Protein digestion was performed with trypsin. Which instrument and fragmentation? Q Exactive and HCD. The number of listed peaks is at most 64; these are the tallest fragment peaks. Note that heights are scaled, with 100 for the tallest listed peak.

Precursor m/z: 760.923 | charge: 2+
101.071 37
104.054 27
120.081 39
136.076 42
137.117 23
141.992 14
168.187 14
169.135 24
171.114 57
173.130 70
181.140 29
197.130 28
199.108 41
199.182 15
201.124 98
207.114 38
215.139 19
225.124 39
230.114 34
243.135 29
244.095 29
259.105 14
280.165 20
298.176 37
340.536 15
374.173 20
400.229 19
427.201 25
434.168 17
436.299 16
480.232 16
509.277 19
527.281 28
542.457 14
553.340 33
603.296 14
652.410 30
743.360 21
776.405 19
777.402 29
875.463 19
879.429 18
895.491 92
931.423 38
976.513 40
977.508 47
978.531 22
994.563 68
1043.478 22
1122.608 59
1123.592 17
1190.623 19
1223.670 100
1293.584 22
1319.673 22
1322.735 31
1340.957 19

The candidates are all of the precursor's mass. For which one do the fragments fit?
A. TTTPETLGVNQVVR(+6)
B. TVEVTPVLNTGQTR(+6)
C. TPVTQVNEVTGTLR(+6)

Candidate C. Matched b and y fragment ions: 1 for A, 2 for B and 11 for C.

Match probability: 99%
Peaks accounted for: 1223.670 is y(11) | 895.491 is y(8) | 994.563 is y(9) | 1122.608 is y(10) | 171.114 is a(2) | 199.108 is b(2) | 298.176 is b(3) | 101.071 is imm Q | 553.340 is y(5) | 1322.735 is y(12) | 652.410 is y(6) | 181.140 is y(1) | 527.281 is b(5) | 280.165 is b(3)-18 | 509.277 is b(5)-18